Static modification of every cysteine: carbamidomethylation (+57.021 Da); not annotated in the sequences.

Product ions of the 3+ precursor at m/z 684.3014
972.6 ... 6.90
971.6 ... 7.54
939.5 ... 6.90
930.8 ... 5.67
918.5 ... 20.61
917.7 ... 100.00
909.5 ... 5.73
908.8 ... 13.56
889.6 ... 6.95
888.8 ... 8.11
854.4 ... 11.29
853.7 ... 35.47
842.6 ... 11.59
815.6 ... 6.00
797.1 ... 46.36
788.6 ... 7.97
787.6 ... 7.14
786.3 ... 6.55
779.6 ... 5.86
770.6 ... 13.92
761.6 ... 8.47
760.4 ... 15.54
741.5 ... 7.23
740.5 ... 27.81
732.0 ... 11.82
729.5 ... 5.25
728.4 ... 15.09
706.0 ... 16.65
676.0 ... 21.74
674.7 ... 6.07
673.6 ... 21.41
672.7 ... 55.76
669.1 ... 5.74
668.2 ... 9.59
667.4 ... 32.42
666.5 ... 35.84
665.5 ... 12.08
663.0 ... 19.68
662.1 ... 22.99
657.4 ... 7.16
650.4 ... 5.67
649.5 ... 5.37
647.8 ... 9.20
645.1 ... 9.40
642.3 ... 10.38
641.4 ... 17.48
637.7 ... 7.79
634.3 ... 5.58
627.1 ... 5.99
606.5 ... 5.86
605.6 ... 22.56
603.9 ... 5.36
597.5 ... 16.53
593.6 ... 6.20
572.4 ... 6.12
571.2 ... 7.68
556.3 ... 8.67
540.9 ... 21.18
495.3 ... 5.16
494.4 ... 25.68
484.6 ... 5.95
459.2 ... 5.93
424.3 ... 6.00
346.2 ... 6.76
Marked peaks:
494.4,y4+
641.4,y5+
728.4,y6+
842.6,y7+
971.6,y8+
740.5,y12++
797.1,y13++
853.7,y14++
888.8,y15++
917.7,y16++
346.2,b4+
459.2,b5+
540.9,b10++
605.6,b11++
706.0,b13++
770.6,b14-H2O++
495.3,y4+ 13C
729.5,y6+ 13C
Peptide call: GCGALLQDQDENSFGYVR, carrying a sodium ion in place of a proton (+21.982 Da) at an undetermined site
Match probability: 0.90
Source protein: Uncharacterized protein (Tb06.4M18.770, Q584S1)
Location: 309-326
Taxon: Trypanosoma brucei
Precursor neutral mass: 2049.882 Da

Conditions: The sample material stems from Trypanosoma brucei brucei TREU927. The digestion used trypsin. The data come from LTQ Orbitrap Elite. Fragment m/z values are accurate only to about 0.5.